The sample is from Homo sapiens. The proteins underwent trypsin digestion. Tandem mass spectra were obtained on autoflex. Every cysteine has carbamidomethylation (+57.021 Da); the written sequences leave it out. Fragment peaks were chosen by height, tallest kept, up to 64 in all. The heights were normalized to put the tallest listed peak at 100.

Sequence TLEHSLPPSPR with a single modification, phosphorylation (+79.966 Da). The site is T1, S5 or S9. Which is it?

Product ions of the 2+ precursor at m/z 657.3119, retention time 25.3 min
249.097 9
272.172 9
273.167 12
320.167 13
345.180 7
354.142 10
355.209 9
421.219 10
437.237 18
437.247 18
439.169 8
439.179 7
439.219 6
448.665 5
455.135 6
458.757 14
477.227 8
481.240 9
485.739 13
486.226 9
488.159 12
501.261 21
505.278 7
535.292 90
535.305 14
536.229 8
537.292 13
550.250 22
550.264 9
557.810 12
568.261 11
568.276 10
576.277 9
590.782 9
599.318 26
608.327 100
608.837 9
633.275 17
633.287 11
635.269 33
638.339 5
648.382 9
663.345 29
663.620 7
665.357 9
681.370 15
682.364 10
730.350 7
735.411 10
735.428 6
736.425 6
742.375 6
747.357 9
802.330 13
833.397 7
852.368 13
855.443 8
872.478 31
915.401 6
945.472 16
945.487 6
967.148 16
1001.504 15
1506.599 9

b5 at 568.276, y5 at 633.275 and b6 at 681.370 can be explained by S9 but not by S5. Agreement with y9^2 at 550.250, y5 at 633.275 and b6 at 681.370 is found for S9 but not for T1. Position of the modification: S9. Written out: TLEHSLPPS(ph)PR.

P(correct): 0.99
Peak assignments: 272.172 y2; 354.142 internal EHS; 439.169 y3; 481.240 b4; 501.261 y9-H3PO4^2; 535.305 y5-H3PO4; 536.229 y4; 550.250 y9^2; 550.264 b5-H2O; 557.810 y10-H3PO4^2; 568.276 b5; 608.327 precursor-H3PO4^2; 633.275 y5; 648.382 y6-H3PO4; 663.345 b6-H2O; 681.370 b6; 735.411 y7-H3PO4; 833.397 y7; 872.478 y8-H3PO4; 1001.504 y9-H3PO4